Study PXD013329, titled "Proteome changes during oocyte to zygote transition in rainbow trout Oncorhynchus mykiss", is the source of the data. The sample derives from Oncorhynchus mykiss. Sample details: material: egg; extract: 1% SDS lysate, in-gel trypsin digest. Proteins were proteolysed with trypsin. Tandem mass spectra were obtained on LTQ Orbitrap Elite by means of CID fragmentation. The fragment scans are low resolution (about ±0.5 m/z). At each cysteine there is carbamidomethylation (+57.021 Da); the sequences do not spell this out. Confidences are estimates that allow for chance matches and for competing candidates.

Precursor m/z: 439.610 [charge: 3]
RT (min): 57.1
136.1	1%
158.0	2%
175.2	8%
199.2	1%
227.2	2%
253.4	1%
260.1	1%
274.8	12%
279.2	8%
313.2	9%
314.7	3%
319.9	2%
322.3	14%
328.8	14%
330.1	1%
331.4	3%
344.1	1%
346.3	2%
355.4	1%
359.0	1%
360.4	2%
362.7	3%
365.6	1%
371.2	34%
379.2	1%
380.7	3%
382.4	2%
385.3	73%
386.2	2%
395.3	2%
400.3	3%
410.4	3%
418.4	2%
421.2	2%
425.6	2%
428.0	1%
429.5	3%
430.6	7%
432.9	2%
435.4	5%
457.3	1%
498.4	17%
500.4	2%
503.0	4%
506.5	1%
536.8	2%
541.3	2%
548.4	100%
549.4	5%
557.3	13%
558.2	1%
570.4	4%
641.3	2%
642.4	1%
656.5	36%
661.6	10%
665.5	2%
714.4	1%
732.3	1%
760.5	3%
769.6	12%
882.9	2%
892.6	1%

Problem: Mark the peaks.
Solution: 175.2 (y1 +R), 322.3 (y2 +F), 435.4 (y3 +L), 548.4 (y4 +I), 274.8 (y4^2), 661.6 (y5 +I), 331.4 (y5^2), 760.5 (y6 +V), 503.0 (y8^2 +PM(ox)), 313.2 (b3 +KLA), 410.4 (b4 +P), 557.3 (b5 +M(ox)), 279.2 (b5^2), 656.5 (b6 +V), 328.8 (b6^2), 769.6 (b7 +I), 385.3 (b7^2), 498.4 (b9^2 +IL), 549.4 (y4 M+1), 558.2 (b5 M+1)

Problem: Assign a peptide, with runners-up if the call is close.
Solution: KLAPM(ox)VIILFR - 0.98

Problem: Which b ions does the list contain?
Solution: b3, b4, b5, b6, b7 and b9.

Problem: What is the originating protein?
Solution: Vitellogenin (vtg1, Q92093), residues 1184 to 1194 (not unique: other genes encoding it, 42).

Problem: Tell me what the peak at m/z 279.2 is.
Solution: The signal at m/z 279.2 corresponds to b5^2, namely the first 5 residues (KLAPM), charge 2+.